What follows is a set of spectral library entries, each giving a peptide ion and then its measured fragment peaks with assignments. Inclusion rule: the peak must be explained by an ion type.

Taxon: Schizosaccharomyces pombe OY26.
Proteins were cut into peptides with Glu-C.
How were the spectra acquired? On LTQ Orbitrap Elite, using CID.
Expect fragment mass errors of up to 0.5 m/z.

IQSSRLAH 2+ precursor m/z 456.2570
156.00, 23 = y(1)
225.09, 10 = b(2)-NH3
227.05, 3 = y(2)
242.11, 15 = b(2)
329.27, 2 = b(3)
335.73, 3 = y(6)^2
340.25, 3 = y(3)
399.79, 26 = y(7)^2
416.19, 2 = b(4)
572.37, 4 = b(5)
583.38, 12 = y(5)
584.39, 3 = y(5) M+1
652.37, 5 = y(6)-H2O
670.38, 100 = y(6)
671.36, 30 = y(6) M+1
685.49, 5 = b(6)
728.50, 2 = a(7)
739.53, 2 = b(7)-NH3
756.49, 45 = b(7)
757.49, 16 = b(7) M+1
781.42, 3 = y(7)-NH3
798.44, 8 = y(7)
799.47, 3 = y(7) M+1
ID confidence: 99%

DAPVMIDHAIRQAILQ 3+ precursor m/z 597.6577
260.06, 6 = y(2)
530.06, 15 = y(14)-H2O^3 or y(14)-NH3^3
535.72, 100 = y(14)^3
639.70, 2 = y(11)^2
696.03, 2 = y(12)-H2O^2
705.15, 10 = y(12)^2
710.00, 19 = b(13)^2
711.49, 2 = y(6)-NH3
754.51, 7 = y(13)^2
766.58, 47 = b(14)^2
803.12, 27 = y(14)^2
823.18, 71 = b(15)^2
ID confidence: 99%

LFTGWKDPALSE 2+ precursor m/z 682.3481
233.27, 9 = a(2)
235.01, 37 = y(2)
261.08, 9 = b(2)
348.36, 7 = y(3)
362.23, 6 = b(3)
498.20, 6 = y(5)-H2O
516.32, 16 = y(5)
517.25, 7 = y(5) M+1
552.29, 14 = y(10)^2
577.28, 10 = a(5)
587.20, 12 = b(5)-H2O
605.32, 16 = b(5)
608.98, 30 = b(11)^2
631.27, 6 = y(6)
733.44, 6 = b(6)
759.43, 37 = y(7)
830.49, 9 = b(7)-H2O
848.44, 18 = b(7)
849.47, 5 = b(7) M+1
945.55, 13 = y(8) or b(8)
998.63, 9 = b(9)-H2O
1002.56, 17 = y(9)
1016.56, 36 = b(9)
1017.61, 8 = b(9) M+1
1085.57, 6 = y(10)-H2O
1103.54, 37 = y(10)
1104.59, 12 = y(10) M+1
1111.62, 23 = b(10)-H2O
1129.66, 100 = b(10)
1130.68, 24 = b(10) M+1
1216.73, 11 = b(11)
ID confidence: 99%